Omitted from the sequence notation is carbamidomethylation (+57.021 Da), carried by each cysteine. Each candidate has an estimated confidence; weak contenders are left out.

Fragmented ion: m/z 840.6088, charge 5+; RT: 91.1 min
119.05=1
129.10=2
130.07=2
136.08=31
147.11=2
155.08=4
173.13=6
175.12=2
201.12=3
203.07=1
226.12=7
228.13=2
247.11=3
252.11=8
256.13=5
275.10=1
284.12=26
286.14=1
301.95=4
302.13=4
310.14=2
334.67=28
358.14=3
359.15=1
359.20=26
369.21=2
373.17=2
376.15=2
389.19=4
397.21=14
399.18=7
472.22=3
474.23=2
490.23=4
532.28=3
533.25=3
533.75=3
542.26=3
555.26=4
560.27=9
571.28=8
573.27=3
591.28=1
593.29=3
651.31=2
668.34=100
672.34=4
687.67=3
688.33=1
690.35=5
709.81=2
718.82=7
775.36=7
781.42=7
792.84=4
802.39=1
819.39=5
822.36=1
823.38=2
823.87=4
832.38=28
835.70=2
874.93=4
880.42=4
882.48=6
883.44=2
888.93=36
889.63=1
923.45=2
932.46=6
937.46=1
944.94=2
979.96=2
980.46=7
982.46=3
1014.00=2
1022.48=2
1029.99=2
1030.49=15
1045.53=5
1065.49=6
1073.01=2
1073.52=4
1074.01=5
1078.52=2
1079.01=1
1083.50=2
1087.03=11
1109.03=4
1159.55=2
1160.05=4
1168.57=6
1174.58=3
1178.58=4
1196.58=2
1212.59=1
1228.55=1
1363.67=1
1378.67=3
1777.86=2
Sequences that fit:
#1 NHFPSHYHSISEINLPGELYPQYTTVEYTLPPDPSR	secure, 99%
Mods: none | Molecular formula: C192H276N48O59 | Monoisotopic mass: 4198.0072 Da | Matched intensity: 76% | Bond coverage: 19 of 35 | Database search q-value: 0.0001 | Precursor neutral mass: 4198.008 Da | Residues whose order the peaks leave open: N1-H2, P4-E12, G17-E18, P21-V26, P34-S35
Peak labels:
ion	m/z
y6	668.34
b15(2+)	888.93
immonium Y	136.08
y6(2+)	334.67
b14(2+)	832.38
internal PGE	284.12
y3	359.20
b18(2+)	1030.49
internal LPGE	397.21
b19(2+)	1087.03
internal PGELY	560.27
y5	571.28
b2	252.11
b13(2+)	775.36
internal PQ	226.12
b12(2+)	718.82
y7	781.42
b3	399.18
b20(2+)	1168.57
internal SI-CO	173.13
y8	882.48
y16(2+)	932.46
internal PQYTTV	690.35
y9	1045.53
b14(3+)	555.26
b20-NH3(2+)	1160.05
y15-H2O(2+)	874.93
b15-NH3(2+)	880.42
internal PQYT	490.23
b14-NH3(2+)	823.87
internal PG	155.08
y10	1174.58
internal SI	201.12
b20-H2O(2+)	1159.55
internal IN	228.13
b14-H2O(2+)	823.38
b12-H2O(2+)	709.81
b19-NH3(2+)	1078.52
y17(2+)	1014.00
y4	474.23
y16-H2O(2+)	923.45
y1	175.12
internal PPD	310.14
y6-NH3	651.31
y5(2+)	286.14
internal PQYTT	591.28
b16(2+)	937.46

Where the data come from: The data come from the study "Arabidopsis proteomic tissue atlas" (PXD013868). The material is from Arabidopsis thaliana. Sample details: strain: Columbia-0; genotype: wild type. Protease for the digest: trypsin. Fragmentation was carried out by HCD, with Q Exactive HF as the instrument.